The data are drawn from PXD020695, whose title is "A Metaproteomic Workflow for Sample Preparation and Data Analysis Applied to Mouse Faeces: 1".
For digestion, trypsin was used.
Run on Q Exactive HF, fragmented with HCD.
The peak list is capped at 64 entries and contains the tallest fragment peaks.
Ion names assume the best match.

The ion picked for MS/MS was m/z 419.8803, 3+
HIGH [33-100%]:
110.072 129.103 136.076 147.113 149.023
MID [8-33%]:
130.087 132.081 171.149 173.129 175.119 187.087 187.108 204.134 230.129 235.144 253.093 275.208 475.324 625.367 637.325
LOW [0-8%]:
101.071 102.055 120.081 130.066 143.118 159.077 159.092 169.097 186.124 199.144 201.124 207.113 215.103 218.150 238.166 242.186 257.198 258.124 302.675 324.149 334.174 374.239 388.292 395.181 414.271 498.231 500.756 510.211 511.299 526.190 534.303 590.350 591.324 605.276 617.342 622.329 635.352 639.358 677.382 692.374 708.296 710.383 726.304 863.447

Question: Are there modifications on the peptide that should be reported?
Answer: The answer is no.

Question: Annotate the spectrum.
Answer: 147.11 -> y1, 275.21 -> y2, 388.29 -> y3, 475.32 -> y4, 238.17 -> y4^2+, 590.35 -> y5, 677.38 -> y6, 863.45 -> y8, 500.76 -> y9^2+, 334.17 -> y9^3+, 258.12 -> b2, 395.18 -> b3, 510.21 -> b4, 129.10 -> y1-H2O, 130.09 -> y1-NH3, 257.20 -> y2-H2O, 230.13 -> a2, 110.07 -> Imm-H, 159.09 -> Imm-W

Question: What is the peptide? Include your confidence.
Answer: AWHDASDSIKK, probability 0.99